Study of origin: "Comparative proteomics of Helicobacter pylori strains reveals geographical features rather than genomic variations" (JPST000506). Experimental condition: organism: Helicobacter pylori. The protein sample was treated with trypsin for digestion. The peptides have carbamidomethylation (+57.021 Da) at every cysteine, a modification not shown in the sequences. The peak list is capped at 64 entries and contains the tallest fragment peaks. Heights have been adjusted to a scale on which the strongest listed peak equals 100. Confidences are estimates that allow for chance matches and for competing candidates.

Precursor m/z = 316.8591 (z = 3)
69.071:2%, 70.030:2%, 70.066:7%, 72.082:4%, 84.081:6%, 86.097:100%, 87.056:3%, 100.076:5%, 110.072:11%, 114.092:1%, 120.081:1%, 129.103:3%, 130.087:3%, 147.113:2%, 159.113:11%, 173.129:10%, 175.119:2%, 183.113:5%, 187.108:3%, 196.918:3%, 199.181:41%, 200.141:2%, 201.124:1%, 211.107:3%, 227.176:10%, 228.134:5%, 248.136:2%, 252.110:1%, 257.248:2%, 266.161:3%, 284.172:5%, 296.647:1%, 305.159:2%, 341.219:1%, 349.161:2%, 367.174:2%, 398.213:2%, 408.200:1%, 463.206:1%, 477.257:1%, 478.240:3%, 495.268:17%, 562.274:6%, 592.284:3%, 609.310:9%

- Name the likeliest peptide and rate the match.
  LLINPNHK
Estimated probability: 0.99
Other possibilities: none

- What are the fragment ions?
  86.10 L/I immonium | 199.18 a2 | 495.27 y4 | 110.07 H immonium | 227.18 b2 | 609.31 y5 | 70.07 P immonium | 84.08 K-NH3 immonium | 228.13 int. IN | 284.17 y2 | 87.06 N immonium | 592.28 y5-NH3 | 478.24 y4-NH3 | 129.10 y1-H2O | 266.16 y2-H2O | 130.09 y1-NH3 | 398.21 y3 | 305.16 y5++ | 349.16 int. PNH | 147.11 y1 | 200.14 int. IN-CO | 248.14 y4++ | 341.22 int. LIN | 463.21 int. NPNH | 477.26 y4-H2O | 296.65 y5-NH3++ | 252.11 int. NH